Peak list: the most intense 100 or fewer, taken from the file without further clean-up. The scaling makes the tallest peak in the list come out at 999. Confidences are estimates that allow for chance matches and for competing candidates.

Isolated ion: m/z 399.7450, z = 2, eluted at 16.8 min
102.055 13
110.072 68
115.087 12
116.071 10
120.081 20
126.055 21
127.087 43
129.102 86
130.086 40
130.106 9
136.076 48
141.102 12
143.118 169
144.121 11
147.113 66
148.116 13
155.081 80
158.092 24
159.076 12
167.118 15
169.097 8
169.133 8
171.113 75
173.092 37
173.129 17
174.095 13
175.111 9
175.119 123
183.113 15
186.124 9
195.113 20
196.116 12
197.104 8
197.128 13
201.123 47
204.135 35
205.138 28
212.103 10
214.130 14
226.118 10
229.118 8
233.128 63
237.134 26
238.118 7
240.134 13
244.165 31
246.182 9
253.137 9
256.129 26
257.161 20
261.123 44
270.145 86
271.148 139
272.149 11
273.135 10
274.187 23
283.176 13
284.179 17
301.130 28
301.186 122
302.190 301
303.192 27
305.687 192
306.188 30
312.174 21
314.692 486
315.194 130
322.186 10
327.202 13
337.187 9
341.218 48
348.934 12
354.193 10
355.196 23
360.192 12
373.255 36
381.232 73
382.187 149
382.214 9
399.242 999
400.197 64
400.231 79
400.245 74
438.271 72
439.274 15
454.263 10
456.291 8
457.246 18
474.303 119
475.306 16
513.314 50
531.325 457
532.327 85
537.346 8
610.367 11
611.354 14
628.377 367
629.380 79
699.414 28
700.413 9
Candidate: VAPGTVVR
Estimated confidence: 0.99
Mods: none | Molecular formula: C35H63N11O10 | Theoretical neutral mass: 797.4759 Da | Error: -0.6 ppm | Explained intensity: 47% | Cleavages seen: 7 of 7 | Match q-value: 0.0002 | Order not shown by the fragments: none
Ion assignments: {"175.119": "y1", "274.187": "y2", "373.255": "y3", "474.303": "y4", "531.325": "y5", "628.377": "y6", "314.692": "y6++", "699.414": "y7", "171.113": "b2", "158.092": "y1-NH3", "257.161": "y2-NH3", "456.291": "y4-H2O", "513.314": "y5-H2O", "610.367": "y6-H2O", "611.354": "y6-NH3", "305.687": "y6-H2O++", "143.118": "a2", "127.087": "int. PG-CO", "141.102": "int. AP-CO", "155.081": "int. PG", "159.076": "int. GT", "169.097": "int. AP", "173.129": "int. TV-CO", "183.113": "int. TV-H2O", "201.123": "int. TV", "226.118": "int. APG", "238.118": "int. PGT-H2O", "256.129": "int. PGT", "355.196": "int. PGTV", "454.263": "int. PGTVV", "144.121": "a2 13C", "306.188": "y6-H2O++ 13C", "315.194": "y6++ 13C", "475.306": "y4 13C", "532.327": "y5 13C", "629.380": "y6 13C", "700.413": "y7 13C"}

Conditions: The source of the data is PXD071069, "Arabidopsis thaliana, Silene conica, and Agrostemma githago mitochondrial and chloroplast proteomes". The study asks how loss of mitochondrial tRNA and ribosomal protein genes has reshaped the mitochondrial translation machinery, by comparing proteomes of purified mitochondria, purified chloroplasts and total leaf tissue across flowering plants with different mitochondrial gene content. Two biological replicates were taken per species and sample type. This subset holds the Arabidopsis thaliana purified chloroplast replicates. The sample: organism: Arabidopsis thaliana; strain: Col-0; material: purified chloroplasts from rosette leaves; time: about 9 weeks after sowing; medium: potting mix, short day (10 h light); extract: PreOmics iST lysis, S-trap tryptic digest. Enzymatic digestion was performed using trypsin. Recorded with HCD fragmentation (instrument: Q Exactive HF).